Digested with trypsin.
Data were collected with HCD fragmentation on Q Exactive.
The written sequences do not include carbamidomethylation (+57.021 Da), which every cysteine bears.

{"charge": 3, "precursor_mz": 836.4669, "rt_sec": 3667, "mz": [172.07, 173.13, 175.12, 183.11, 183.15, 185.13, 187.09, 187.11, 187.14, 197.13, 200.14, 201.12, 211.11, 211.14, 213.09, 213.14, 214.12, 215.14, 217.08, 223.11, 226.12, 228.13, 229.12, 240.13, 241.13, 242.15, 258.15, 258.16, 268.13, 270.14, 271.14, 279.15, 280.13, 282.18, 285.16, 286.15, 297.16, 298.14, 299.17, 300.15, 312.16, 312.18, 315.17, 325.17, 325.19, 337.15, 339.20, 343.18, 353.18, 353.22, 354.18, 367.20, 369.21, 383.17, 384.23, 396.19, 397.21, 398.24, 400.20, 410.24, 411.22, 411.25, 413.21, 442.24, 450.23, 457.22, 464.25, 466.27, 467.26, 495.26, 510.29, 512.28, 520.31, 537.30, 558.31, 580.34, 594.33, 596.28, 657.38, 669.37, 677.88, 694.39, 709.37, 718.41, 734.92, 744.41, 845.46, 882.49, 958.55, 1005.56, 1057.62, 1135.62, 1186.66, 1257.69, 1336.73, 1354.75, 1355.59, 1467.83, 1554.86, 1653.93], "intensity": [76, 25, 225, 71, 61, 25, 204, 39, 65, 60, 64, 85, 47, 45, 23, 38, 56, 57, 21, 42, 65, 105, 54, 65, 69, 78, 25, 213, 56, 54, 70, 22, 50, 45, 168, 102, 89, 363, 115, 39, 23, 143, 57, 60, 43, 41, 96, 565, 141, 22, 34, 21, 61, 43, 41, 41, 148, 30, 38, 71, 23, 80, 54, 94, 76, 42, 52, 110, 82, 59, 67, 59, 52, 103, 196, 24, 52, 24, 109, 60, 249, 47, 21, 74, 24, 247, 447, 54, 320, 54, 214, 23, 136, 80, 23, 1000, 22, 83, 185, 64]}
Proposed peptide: GVWVNGLQVSLPAEVLTSVFVHR (confident, 99%)
Chemical formula: C116H183N31O31 | Mass error: +3.7 ppm | Intensity explained: 77% | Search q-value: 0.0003 | Observed mass: 2506.379 Da | Order not fixed by the main ion series: G1-W3, N5-Q8
Peak labels: 172.07 int. NG, 173.13 int. SL-CO, 175.12 y1, 183.11 int. SL-H2O, 183.15 int. LP-CO, 187.11 int. VS, 187.14 int. LT-CO, 197.13 int. LT-H2O, 200.14 int. QV-CO, 201.12 int. SL, 211.11 int. EV-H2O, 211.14 int. LP, 214.12 int. VN, 215.14 int. LT, 228.13 int. QV, 229.12 int. EV, 242.15 int. LQ, 258.16 int. VW-CO, 271.14 int. VNG, 280.13 int. PAE-H2O, 282.18 int. LPA, 285.16 int. NGL, 286.15 int. VW, 297.16 int. QVS-H2O, 298.14 int. PAE, 299.17 int. GLQ, 300.15 int. AEV, 312.18 y2, 315.17 int. QVS, 325.17 b3-H2O, 343.18 b3, 369.21 int. SLPA, 384.23 int. VNGL, 397.21 int. PAEV, 398.24 int. GLQV, 400.20 int. WVN, 411.22 int. LPAE, 411.25 y3, 413.21 int. NGLQ, 442.24 b4, 457.22 int. WVNG, 510.29 int. PAEVL, 558.31 y4, 596.28 b6-NH3, 657.38 y5, 677.88 y12++, 709.37 b7-NH3, 744.41 y6, 845.46 y7, 882.49 y16-H2O++, 958.55 y8, 1057.62 y9, 1135.62 b11-H2O, 1186.66 y10, 1257.69 y11, 1336.73 y12-H2O, 1354.75 y12, 1467.83 y13, 1554.86 y14, 1653.93 y15